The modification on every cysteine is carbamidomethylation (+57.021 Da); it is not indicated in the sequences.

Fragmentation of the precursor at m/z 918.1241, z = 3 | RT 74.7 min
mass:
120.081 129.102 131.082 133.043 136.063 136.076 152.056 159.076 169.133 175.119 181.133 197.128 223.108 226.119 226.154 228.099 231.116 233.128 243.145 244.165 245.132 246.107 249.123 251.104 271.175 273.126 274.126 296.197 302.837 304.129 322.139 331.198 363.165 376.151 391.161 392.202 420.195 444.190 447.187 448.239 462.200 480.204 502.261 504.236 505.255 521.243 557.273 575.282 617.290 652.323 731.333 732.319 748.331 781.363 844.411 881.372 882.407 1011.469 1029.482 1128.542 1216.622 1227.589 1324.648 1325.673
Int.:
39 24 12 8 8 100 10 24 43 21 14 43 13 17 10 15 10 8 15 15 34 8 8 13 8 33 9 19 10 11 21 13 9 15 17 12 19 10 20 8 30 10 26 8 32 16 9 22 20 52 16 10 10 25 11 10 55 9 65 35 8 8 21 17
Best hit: SASYALFNKPYDAPVVFTEFGCIR
How sure: 0.90
PTMs: only the fixed ones | Precursor error: +5.0 ppm | Intensity explained: 67% | Backbone bonds with an ion: 12 of 23 | Precursor neutral mass: 2751.350 Da
Fragment matches: F immonium 120.081, a2 131.082, C(cam) immonium 133.043, Y immonium 136.076, b2 159.076, PV-CO internal 169.133, y1 175.119, PV internal 197.128, SY-CO internal 223.108, KP internal 226.154, b3-H2O 228.099, NK internal 243.145, b3 246.107, FT internal 249.123, SY internal 251.104, y2-NH3 271.175, PVV internal 296.197, ASY-H2O internal 304.129, ASY internal 322.139, PYD internal 376.151, b4-H2O 391.161, PYDA internal 447.187, y3 448.239, b5-H2O 462.200, b5 480.204, y4 505.255, b6-H2O 575.282, y5 652.323, y6 781.363, y7 882.407, y8-H2O 1011.469, y8 1029.482, y9 1128.542, y11 1324.648

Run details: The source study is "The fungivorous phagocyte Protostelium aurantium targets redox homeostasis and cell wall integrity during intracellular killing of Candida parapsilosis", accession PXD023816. Species in the dataset: Lodderomyces parapsilosis and Planoprotostelium fungivorum. Conditions of this sample: material: amoeba trophozoite cytoplasmic granules; medium: 2 mM phosphate buffer with Candida parapsilosis as food; extract: 2% acetic acid extract of membrane pellet, 10 kDa concentrated. Proteolysis was carried out with trypsin. Note that the instrument was Q Exactive HF.